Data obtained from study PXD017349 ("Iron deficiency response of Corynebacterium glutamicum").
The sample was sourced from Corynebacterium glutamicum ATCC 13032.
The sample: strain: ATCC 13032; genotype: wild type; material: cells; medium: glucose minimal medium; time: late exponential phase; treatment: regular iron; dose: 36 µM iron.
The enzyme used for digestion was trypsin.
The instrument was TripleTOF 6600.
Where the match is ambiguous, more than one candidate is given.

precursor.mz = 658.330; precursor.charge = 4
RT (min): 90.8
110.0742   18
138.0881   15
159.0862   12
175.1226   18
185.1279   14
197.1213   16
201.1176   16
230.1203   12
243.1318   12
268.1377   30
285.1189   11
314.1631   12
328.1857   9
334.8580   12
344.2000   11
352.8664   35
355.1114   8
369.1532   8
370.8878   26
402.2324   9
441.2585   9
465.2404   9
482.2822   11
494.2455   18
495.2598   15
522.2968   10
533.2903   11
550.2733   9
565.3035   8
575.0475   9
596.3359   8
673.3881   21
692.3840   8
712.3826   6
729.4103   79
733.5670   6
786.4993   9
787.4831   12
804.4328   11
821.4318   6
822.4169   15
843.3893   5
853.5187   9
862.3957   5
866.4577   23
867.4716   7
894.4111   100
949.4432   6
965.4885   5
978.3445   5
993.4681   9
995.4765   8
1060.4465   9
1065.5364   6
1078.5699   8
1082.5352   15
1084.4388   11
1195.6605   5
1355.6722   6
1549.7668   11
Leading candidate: [Gln->pyro-Glu]-QRPEVWDVLEEAISEHPVMLNR (90%)
Modified residues: cyclisation to pyroglutamate on the N-terminus
Molecular formula: C116H180N32O36S
Backbone bonds with an ion: 8 of 21
Source protein: DNA-directed RNA polymerase subunit beta' (rpoC, Q8NT25)
Location: 479-500
Species: Corynebacterium glutamicum
Measured neutral mass: 2629.291 Da
Order not fixed by the main ion series: Q1-R2, P3-E4, V5-D7, L9-I13, S14-E15, P17-V18, M19-R22
Fragment assignments: [(110.0742, "Imm-H"), (268.1377, "b2"), (328.1857, "DVL internal"), (344.2000, "VML internal"), (494.2455, "b4"), (533.2903, "y4"), (712.3826, "y6-17"), (729.4103, "y6"), (866.4577, "y7"), (894.4111, "b7"), (993.4681, "b8"), (1082.5352, "y9")]